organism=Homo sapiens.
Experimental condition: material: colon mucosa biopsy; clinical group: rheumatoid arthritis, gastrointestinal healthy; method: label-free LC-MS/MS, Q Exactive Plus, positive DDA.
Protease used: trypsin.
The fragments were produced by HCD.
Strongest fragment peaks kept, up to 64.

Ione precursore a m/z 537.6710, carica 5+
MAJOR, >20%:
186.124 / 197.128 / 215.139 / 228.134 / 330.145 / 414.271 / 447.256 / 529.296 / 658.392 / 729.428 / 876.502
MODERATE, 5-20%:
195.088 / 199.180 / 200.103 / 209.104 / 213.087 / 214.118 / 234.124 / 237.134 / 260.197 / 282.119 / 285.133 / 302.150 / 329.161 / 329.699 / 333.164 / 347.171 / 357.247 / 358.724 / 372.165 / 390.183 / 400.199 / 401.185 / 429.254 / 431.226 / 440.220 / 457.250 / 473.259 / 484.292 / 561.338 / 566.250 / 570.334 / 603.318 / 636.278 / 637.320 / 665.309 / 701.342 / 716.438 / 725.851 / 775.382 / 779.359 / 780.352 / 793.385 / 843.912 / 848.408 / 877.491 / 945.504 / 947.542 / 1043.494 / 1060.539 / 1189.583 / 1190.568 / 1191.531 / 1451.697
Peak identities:
a2	215.139
y2	260.197
y6^2	358.724
y8^2	473.259
y6	716.438
y12^2	725.851
y13^2	775.382
y14^2	843.912
y8	945.504
y9	1060.539
y10	1189.583
Peptide call: EIINVGHSFHVNFEDNDNRSVLK selected as M+1 (90%)
Modified residues: none | Calculated monoisotopic mass: 2682.3150 Da | Observed mass: 2683.319 Da (M+1 peak) | Residues the ladder does not order: E1-F9, N12-F13, N16-D17, N18-V21, L22-K23